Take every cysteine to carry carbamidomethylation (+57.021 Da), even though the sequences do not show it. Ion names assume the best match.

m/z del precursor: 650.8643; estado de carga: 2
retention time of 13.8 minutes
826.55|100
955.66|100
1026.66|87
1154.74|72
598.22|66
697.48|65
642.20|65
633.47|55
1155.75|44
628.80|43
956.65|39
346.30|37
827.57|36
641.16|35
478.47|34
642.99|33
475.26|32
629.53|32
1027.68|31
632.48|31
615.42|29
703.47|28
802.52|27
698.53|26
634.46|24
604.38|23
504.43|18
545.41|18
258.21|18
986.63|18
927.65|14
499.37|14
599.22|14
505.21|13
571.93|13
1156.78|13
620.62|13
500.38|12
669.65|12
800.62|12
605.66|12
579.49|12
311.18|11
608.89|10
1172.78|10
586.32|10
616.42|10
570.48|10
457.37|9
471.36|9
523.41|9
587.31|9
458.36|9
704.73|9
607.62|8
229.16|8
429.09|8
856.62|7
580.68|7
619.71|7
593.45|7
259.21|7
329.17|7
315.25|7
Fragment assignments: {"y2-NH3": 258.21, "b3": 315.25, "y3-NH3": 329.17, "y3": 346.30, "y4-H2O": 457.37, "a5": 471.36, "y4": 475.26, "b9 2+": 478.47, "b5": 499.37, "a6": 570.48, "y10 2+": 571.93, "y5-H2O": 586.32, "y5": 604.38, "prec-H2O 2+": 642.20, "b7": 697.48, "b7 isotope": 698.53, "y6": 703.47, "y7": 802.52, "b8": 826.55, "b8 isotope": 827.57, "a9": 927.65, "b9": 955.66, "b9 isotope": 956.65, "y9": 986.63, "b10": 1026.66, "b10 isotope": 1027.68, "b11": 1154.74, "b11 isotope": 1155.75}
Sequence: TGRAIVVQ[Deamidated]EAQK
Confidence: very strong
Runners-up: none found
Modified residues: deamidation on Q8; Theoretical neutral mass: 1299.7147 Da; Share of listed intensity explained: 61%; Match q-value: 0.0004; Protein match: Pyruvate dehydrogenase E1 component subunit beta (pdhB, P21882); Organism: Bacillus subtilis; Neutral mass: 1299.714 Da; Residues the ladder does not order: T1-G2, A4-I5

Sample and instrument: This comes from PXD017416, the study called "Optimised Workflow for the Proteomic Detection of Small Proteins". Sample: Bacillus subtilis subsp. subtilis str. 168. Enzyme: trypsin. The data were collected using CID fragmentation. MS2 resolution: low (0.5 m/z tolerance).